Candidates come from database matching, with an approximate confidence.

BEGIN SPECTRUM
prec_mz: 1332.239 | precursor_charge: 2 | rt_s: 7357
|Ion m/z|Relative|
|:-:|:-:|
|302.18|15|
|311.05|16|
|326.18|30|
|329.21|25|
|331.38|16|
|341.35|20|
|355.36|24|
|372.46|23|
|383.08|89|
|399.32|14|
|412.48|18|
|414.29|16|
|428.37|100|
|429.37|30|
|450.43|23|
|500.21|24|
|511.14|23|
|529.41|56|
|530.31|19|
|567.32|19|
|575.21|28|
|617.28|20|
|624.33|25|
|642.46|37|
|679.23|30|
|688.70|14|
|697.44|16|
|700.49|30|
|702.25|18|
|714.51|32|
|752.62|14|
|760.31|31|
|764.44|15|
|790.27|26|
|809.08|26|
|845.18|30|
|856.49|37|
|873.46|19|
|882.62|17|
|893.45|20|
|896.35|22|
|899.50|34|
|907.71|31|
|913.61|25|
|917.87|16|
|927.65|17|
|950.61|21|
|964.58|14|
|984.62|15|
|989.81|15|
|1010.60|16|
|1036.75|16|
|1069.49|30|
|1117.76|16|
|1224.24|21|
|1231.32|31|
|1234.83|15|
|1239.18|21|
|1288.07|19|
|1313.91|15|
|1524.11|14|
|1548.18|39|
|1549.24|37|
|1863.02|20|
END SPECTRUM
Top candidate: IAAGDM(+15.99)LGQDQPVILQLLEITPALK, probability 0.90
Cleavages seen: 6 of 24; Protein: Malate dehydrogenase (mdh, Q9RXI8); Protein's organism: Deinococcus radiodurans; Precursor neutral mass: 2662.463 Da; Stretches of unproven order: I1-M6, L7-Q9, D10-Q11, P12-E19, T21-P22, A23-K25
Explained peaks: 331.38 [y3] | 428.37 [y4 or b5] | 529.41 [y5] | 530.31 [y5 isotope] | 575.21 [b6] | 642.46 [y6] | 856.49 [b9-NH3] | 873.46 [b9] | 896.35 [y16(2+)] | 1231.32 [y23-H2O(2+)] | 1548.18 [y14] | 1549.24 [y14 isotope]

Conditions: For digestion, trypsin was used. Peptide fragmentation: HCD. Low-resolution MS/MS; allow 0.5 m/z on fragment masses.